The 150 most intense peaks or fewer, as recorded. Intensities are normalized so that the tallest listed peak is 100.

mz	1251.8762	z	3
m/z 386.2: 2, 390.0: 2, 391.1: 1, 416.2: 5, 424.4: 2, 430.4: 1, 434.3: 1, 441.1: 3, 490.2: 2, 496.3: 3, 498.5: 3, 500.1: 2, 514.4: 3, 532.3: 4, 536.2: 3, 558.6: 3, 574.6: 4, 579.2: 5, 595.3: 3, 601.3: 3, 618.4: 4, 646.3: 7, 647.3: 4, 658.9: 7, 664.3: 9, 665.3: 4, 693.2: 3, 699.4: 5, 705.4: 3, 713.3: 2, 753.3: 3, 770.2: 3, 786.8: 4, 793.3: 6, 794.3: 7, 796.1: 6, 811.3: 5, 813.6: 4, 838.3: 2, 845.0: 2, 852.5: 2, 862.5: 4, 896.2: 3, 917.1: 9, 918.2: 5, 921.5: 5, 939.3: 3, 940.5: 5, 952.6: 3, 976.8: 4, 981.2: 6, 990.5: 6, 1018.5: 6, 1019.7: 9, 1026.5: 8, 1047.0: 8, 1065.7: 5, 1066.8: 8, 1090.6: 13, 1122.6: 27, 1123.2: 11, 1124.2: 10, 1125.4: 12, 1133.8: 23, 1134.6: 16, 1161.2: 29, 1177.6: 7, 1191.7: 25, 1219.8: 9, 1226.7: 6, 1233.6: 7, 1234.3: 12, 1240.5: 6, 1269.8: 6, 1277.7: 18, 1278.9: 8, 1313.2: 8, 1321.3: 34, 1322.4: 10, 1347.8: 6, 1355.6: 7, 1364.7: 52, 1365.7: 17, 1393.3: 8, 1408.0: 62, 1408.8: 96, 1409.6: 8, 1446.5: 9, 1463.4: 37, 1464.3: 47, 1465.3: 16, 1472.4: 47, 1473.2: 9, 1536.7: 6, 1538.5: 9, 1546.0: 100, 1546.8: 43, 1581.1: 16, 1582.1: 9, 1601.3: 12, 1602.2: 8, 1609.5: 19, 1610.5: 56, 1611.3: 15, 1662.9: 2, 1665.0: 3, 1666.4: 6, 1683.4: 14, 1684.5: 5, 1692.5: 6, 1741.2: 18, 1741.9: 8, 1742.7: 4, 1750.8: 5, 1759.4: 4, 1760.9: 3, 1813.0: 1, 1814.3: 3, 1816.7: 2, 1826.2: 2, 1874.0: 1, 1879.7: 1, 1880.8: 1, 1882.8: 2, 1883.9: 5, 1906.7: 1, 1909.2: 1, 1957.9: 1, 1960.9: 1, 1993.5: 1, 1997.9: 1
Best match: SWDFGAFQSSSATDSSMEEIFQ(+0.98)HLMAYHQEASK
Estimated confidence: 85%
Mods: deamidation on Q22
Chemical formula: C164H233N41O57S2
Monoisotopic mass: 3752.6035 Da
Error: +0.9 ppm
Intensity explained: 48%
Backbone bonds with an ion: 20 of 32
Marked peaks: y4-H2O (416.2) | y4 (434.3) | b4 (536.2) | b6-H2O (646.3) | b6-H2O isotope (647.3) | b6 (664.3) | b6 isotope (665.3) | y6 (699.4) | b7-H2O (793.3) | b7 (811.3) | y7 (862.5) | y15^2 (917.1) | b8-H2O (921.5) | b9 (1026.5) | y17^2 (1047.0) | y18^2 (1090.6) | y30^3 (1122.6) | y19-H2O^2 or y19-NH3^2 (1125.4) | y19^2 (1133.8) | y31^3 (1161.2) | y10 (1177.6) | y20^2 (1191.7) | y22^2 (1277.7) | y23^2 (1321.3) | y24^2 (1364.7) | y25^2 (1408.0) | b26^2 (1446.5) | y26-H2O^2 (1463.4) | y26^2 (1472.4) | y27^2 (1546.0) | y28^2 (1581.1) | y29^2 (1609.5) | y30^2 (1683.4) | y31^2 (1741.2) | b31^2 (1760.9)

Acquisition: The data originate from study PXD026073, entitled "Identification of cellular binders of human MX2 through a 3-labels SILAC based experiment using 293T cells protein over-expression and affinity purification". Derived from Homo sapiens. Sample details: strain: 293T; material: cell lysate; extract: streptavidin affinity purification. For digestion, trypsin was used. Source instrument: LTQ Orbitrap Velos. Fragment m/z values are accurate only to about 0.5.